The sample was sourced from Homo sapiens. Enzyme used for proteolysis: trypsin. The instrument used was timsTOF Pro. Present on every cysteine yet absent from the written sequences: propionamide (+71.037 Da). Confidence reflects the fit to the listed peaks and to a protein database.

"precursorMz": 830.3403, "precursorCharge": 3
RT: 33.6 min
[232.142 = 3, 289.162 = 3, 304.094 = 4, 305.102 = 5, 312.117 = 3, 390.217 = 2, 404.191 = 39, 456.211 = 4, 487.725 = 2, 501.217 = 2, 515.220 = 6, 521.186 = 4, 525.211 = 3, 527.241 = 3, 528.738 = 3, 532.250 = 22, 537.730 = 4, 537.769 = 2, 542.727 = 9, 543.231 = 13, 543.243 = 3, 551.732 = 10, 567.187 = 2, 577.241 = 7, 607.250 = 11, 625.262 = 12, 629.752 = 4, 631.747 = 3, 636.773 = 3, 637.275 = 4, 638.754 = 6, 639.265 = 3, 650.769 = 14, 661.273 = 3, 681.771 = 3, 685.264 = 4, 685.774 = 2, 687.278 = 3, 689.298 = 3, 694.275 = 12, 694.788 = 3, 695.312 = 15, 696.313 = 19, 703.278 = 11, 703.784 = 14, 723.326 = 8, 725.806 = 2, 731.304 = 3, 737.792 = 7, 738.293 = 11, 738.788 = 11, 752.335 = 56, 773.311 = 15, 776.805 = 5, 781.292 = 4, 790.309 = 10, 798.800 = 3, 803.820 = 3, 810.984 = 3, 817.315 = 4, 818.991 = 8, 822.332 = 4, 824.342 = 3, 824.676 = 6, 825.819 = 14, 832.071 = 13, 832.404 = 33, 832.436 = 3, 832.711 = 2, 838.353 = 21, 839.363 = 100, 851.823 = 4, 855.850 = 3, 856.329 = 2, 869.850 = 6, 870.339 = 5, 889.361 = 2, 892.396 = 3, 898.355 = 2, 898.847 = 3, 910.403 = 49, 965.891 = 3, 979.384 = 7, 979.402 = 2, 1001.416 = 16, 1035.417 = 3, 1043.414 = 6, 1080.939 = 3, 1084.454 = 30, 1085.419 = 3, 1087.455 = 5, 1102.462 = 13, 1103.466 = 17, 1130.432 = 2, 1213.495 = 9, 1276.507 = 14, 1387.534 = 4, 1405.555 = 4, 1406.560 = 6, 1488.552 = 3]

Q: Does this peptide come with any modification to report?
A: Negative.

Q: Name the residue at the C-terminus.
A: Arginine, written R.

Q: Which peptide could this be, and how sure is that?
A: CHPGTGVDYTCECASGYQGDGR - 99%

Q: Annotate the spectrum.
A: y_2 (232.142), b_2 (312.117), y_4 (404.191), b_9 2+ (501.217), y_5-NH3 (515.220), y_5 (532.250), y_10 2+ (542.727), b_10 2+ (551.732), y_11 2+ (607.250), b_11-H2O 2+ (629.752), b_11 2+ (638.754), y_12-H2O 2+ (685.264), y_12 2+ (694.275), y_6 (695.312), b_12 2+ (703.278), b_12 2+ 13C (703.784), b_7 (723.326), y_7 (752.335), b_13-H2O 2+ (781.292), b_13 2+ (790.309), y_14-H2O 2+ (817.315), y_8-NH3 (822.332), precursor-H2O 3+ (824.342), precursor-NH3 3+ (824.676), b_14 2+ (825.819), b_8 (838.353), y_8 (839.363), y_9-H2O (892.396), y_9 (910.403), b_17 2+ (979.384), b_9 (1001.416), b_18 2+ (1043.414), y_20-NH3 2+ (1080.939), y_10 (1084.454), b_10 (1102.462), b_10 13C (1103.466), y_11 (1213.495), b_11 (1276.507), y_12 (1387.534), b_12 (1405.555), b_12 13C (1406.560)

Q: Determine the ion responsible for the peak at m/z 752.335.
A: What appears at m/z 752.335 is y_7, namely the last 7 residues (GYQGDGR), charge 1+.

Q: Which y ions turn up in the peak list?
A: y2, y4, y5, y6, y7, y8, y9, y10, y11 and y12.